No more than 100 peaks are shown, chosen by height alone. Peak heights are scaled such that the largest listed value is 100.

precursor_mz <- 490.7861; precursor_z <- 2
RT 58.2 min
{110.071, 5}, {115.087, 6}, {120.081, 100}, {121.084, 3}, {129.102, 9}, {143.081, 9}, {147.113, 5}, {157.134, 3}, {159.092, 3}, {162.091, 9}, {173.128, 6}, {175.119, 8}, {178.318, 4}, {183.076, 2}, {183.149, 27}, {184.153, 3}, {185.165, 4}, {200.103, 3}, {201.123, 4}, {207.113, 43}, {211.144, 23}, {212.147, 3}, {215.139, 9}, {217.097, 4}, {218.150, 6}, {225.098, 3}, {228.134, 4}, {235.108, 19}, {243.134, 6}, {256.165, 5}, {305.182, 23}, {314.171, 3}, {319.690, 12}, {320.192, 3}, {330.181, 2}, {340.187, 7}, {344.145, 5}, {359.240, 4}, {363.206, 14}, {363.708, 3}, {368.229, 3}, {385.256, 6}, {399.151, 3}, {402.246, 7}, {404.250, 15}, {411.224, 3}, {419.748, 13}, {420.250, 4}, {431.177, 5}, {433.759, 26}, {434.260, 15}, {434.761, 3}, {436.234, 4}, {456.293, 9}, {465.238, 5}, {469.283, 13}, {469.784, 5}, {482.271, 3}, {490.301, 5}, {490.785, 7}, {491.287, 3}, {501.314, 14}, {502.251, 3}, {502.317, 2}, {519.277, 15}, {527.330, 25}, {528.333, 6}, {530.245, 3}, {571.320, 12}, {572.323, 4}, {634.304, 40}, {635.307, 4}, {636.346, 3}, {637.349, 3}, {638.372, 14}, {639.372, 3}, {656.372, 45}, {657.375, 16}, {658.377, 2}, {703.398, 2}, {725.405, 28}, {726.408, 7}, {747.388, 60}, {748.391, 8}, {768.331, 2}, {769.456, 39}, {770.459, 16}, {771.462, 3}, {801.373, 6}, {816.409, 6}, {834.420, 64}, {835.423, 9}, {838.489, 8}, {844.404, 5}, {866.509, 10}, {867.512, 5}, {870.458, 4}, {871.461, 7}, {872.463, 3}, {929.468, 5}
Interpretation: (+43.01)-VLSHVQVR
Probability: 80%
Next best: another sequence or form 20%
Peaks accounted for:
- imm. H, 110.07
- a1, 115.09
- b1, 143.08
- y1, 175.12
- b2, 256.17
- y5++, 319.69
- y5++ iso1, 320.19
- y6++, 363.21
- y6++ iso1, 363.71
- y3, 402.25
- y7++, 419.75
- y7++ iso1, 420.25
- precursor-NH3++, 482.27
- precursor++, 490.79
- precursor++ iso1, 491.29
- y4, 501.31
- y4 iso1, 502.32
- y5, 638.37
- y5 iso1, 639.37
- y6, 725.41
- y6 iso1, 726.41
- y7, 838.49

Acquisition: Recorded for this sample: organism: Homo sapiens; method: Orbitrap Fusion Lumos, trypsin digest, EThcD. Proteins were cut into peptides with trypsin. The spectra were recorded with HCD fragmentation.